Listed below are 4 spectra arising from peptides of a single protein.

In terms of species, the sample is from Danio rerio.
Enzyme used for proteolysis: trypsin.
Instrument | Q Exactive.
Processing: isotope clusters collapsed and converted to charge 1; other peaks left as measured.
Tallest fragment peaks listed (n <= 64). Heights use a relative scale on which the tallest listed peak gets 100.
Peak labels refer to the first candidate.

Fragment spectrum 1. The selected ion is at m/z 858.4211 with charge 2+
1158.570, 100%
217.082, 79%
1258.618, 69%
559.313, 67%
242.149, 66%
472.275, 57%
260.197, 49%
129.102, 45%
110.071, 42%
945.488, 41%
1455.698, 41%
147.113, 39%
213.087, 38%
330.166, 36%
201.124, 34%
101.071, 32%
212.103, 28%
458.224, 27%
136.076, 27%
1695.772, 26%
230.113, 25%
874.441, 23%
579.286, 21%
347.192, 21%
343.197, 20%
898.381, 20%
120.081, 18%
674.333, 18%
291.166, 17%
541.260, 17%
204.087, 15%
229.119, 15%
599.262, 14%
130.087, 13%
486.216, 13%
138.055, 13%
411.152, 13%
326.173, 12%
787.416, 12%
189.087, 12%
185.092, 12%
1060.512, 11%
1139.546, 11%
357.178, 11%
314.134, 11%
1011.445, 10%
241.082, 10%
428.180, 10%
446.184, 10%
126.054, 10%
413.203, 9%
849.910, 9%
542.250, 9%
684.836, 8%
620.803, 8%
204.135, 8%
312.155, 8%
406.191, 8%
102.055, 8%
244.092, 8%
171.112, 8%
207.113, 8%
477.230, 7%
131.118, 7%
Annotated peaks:
y1 +K 147.113
y2 +L 260.197
y4 +PD 472.275
y5 +S 559.313
y6 +D 674.333
y7 +L 787.416
y8 +S 874.441
y9 +A 945.488
y10 +D 1060.512
y11^2 +P 579.286
y12 +T 1258.618
b2 +TD 217.082
b3 +I 330.166
b4 +Q 458.224
y1-H2O 129.102
y1-NH3 130.087
y11-H2O 1139.546
y12-H2O^2 620.803
y13-H2O^2 684.836
b3-H2O 312.155
b5-H2O 541.260
b5-NH3 542.250
a2 189.087
precursor-NH3^2 849.910
internal SP 185.092
internal SL 201.124
internal QT-H2O 212.103
internal PD 213.087
internal DI 229.119
internal QT 230.113
internal IQ 242.149
internal TPD 314.134
internal PDL 326.173
internal IQT 343.197
internal DIQ 357.178
internal LDSP 413.203
internal PDASLD 599.262
imm Q 101.071
Candidate: TDIQTPDASLDSPDLK 99%

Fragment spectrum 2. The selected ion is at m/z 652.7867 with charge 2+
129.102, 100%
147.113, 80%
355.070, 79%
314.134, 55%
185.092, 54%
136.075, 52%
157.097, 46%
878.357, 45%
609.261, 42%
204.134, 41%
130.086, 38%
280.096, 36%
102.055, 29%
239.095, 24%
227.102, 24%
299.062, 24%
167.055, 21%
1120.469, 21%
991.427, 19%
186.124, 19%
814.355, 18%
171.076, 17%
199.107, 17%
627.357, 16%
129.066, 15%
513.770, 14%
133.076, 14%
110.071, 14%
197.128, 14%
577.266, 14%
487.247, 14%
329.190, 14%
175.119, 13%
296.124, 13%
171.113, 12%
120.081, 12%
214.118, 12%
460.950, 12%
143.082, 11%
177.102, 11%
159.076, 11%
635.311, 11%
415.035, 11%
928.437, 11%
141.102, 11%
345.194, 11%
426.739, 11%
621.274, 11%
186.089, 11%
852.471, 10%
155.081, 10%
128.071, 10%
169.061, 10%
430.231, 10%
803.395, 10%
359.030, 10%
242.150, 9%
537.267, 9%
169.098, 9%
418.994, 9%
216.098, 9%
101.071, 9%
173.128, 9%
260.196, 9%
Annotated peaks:
y1 +K 147.113
y2 +G 204.134
y4 +PE 430.231
y5 +G 487.247
y8 +DM(ox)E 878.357
y9 +I 991.427
y10 +E 1120.469
y11^2 +P 609.261
b2 +SP 185.092
b3 +E 314.134
y1-H2O 129.102
y1-NH3 130.086
y2-H2O 186.124
y8-CH4SO 814.355
b3-H2O 296.124
a2 157.097
imm E 102.055
Candidate: SPEIDM(ox)EGPEGK 99%

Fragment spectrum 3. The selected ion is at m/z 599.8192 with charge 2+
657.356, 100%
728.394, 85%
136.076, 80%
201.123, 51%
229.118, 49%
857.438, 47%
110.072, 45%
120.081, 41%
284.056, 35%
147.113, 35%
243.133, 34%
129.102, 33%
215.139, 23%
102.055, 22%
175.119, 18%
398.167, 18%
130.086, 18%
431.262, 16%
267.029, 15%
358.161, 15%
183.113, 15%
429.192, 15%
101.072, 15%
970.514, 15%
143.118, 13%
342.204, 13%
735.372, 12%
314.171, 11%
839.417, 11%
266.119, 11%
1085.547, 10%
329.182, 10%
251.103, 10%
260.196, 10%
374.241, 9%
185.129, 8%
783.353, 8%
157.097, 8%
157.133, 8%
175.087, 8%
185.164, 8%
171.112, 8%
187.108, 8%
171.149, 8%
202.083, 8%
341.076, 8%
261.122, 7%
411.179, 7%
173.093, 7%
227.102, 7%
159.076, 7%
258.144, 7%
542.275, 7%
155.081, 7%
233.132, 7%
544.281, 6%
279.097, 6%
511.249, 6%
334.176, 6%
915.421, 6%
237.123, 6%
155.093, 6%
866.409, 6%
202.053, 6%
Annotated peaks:
y1 +K 147.113
y2 +I 260.196
y3 +N 374.241
y4 +G 431.262
y6 +PE 657.356
y6^2 329.182
y7 +A 728.394
y8 +E 857.438
y9 +I 970.514
y10 +D 1085.547
b2 +LD 229.118
b3 +I 342.204
y1-H2O 129.102
y1-NH3 130.086
y8-H2O 839.417
a2 201.123
internal IE-CO 215.139
internal PE 227.102
internal IE 243.133
internal IEA 314.171
internal DIE 358.161
internal PEGN 398.167
internal PEGNI 511.249
imm E 102.055
Candidate: LDIEAPEGNIK 99%

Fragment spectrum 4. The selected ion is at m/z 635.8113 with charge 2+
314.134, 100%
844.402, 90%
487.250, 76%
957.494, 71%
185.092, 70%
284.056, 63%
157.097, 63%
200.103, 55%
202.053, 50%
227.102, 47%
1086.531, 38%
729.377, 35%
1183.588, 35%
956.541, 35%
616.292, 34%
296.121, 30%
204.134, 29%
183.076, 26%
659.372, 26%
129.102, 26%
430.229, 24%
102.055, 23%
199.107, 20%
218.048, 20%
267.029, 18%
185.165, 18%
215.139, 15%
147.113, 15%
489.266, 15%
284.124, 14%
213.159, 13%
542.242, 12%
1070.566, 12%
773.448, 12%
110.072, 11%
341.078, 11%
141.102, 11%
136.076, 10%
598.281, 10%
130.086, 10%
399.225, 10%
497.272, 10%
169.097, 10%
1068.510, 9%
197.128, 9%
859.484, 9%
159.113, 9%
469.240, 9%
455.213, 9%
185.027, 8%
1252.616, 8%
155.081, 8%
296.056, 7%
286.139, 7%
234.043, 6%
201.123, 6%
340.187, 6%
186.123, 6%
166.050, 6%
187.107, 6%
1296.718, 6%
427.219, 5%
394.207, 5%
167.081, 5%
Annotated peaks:
y1 +K 147.113
y2 +G 204.134
y4 +PE 430.229
y5 +G 487.250
y6 +E 616.292
y7 +I 729.377
y8 +D 844.402
y9 +I 957.494
y10 +E 1086.531
y11 +P 1183.588
b2 +SP 185.092
b3 +E 314.134
b4 +I 427.219
b5 +D 542.242
y1-H2O 129.102
y1-NH3 130.086
y2-H2O 186.123
y2-NH3 187.107
y5-H2O 469.240
y6-H2O 598.281
y10-H2O 1068.510
b2-H2O 167.081
b3-H2O 296.121
a2 157.097
a3 286.139
a4 399.225
internal GP 155.081
internal PE-CO 199.107
internal PE 227.102
internal EGP 284.124
internal PEI 340.187
internal PEID 455.213
imm E 102.055
Candidate: SPEIDIEGPEGK 99%

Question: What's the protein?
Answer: AHNAK nucleoprotein (ahnak, F1QZ50).